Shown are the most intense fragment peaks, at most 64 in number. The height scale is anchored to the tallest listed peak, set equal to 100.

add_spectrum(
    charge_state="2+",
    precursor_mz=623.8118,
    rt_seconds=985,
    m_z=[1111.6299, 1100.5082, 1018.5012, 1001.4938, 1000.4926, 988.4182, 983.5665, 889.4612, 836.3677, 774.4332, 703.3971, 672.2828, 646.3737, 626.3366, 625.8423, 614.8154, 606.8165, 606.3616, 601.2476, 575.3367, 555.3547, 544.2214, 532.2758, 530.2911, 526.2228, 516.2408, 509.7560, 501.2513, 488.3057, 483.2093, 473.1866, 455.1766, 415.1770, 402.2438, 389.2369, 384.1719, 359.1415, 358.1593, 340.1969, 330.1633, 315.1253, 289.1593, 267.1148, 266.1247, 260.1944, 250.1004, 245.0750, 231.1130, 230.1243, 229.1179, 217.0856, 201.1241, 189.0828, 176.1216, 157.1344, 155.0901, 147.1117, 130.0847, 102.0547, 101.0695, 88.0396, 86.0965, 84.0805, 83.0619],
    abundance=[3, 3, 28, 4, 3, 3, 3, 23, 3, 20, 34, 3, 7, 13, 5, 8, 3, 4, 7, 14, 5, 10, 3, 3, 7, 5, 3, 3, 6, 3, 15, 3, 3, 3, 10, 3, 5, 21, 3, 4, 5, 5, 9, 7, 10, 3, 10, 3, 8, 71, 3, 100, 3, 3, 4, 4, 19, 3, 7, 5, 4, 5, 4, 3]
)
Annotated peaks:
ion	m/z
y1 +K	147.1117
y2 +I	260.1944
y3 +E	389.2369
y4 +V	488.3057
y5 +S	575.3367
y6 +A	646.3737
y7 +G	703.3971
y8 +A	774.4332
y9 +D	889.4612
y10 +E	1018.5012
y10^2	509.7560
b2 +DL	229.1179
b3 +E	358.1593
b4 +D	473.1866
b5 +A	544.2214
b6 +G	601.2476
b7 +A	672.2828
b11	1100.5082
y1-NH3	130.0847
y10-H2O	1000.4926
b4-H2O	455.1766
a1	88.0396
a2	201.1241
a3	330.1633
int ED	245.0750
imm(K-NH3)	84.0805
imm(L/I)	86.0965
imm(E)	102.0547
y10-H2O 13C	1001.4938
Potential peptides:
  DLEDAGASVEIK [almost certain, 99%]
Modifications: none
Elemental formula: C52H87N13O22
Theoretical neutral mass: 1245.6089 Da
From protein: Large ribosomal subunit protein bL12 (rplL, G4STM6)
Protein positions: 111-122
Order taken from the database: D1-L2

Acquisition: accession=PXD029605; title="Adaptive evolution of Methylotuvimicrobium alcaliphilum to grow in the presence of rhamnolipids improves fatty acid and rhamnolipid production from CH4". The sample is from Methylotuvimicrobium alcaliphilum 20Z. Conditions of this sample: material: cells; medium: Pi medium with methane. The proteins underwent trypsin digestion. Tandem mass spectra were obtained on 6550 iFunnel Q-TOF LC/MS.